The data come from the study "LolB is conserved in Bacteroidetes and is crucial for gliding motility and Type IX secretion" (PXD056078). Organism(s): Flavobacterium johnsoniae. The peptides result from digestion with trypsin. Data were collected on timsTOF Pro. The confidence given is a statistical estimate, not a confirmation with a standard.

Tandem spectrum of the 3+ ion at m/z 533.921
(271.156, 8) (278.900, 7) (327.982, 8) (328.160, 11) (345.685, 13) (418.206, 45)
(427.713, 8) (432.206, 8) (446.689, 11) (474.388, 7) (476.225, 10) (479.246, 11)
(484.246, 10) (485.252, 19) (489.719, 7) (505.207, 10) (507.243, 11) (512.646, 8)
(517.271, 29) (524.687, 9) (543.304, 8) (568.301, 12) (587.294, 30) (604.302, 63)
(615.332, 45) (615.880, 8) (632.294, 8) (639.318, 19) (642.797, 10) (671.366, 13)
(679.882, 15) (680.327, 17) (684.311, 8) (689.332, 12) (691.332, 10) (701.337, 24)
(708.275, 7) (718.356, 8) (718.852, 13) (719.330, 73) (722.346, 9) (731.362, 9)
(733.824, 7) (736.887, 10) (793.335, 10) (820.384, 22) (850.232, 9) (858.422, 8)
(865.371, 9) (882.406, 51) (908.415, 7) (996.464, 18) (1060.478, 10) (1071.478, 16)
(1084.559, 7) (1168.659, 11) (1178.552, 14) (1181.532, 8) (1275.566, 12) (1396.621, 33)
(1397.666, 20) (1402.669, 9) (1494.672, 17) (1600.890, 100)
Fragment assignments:
m/z 418.206: y3 +ENR
m/z 517.271: y4 +V
m/z 604.302: y5 +S
m/z 719.330: y6 +D
m/z 882.406: y7 +Y
m/z 484.246: b5
m/z 718.356: b7 +SF
m/z 865.371: y7-NH3
m/z 1494.672: y13-H2O
m/z 701.337: b7-NH3
m/z 432.206: b8-H2O 2+
m/z 489.719: b9-H2O 2+
Interpretation: SKGPNSFYDSVENR
Est. probability: 0.90
Alternative assignments: none in contention
PTMs: none | Molecular formula: C68H102N20O25 | Monoisotopic mass: 1598.7325 Da | Explained intensity: 32% | Bonds covered: 6 of 13 | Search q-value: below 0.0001 | Organism: Flavobacterium johnsoniae | Measured neutral mass: 1598.741 Da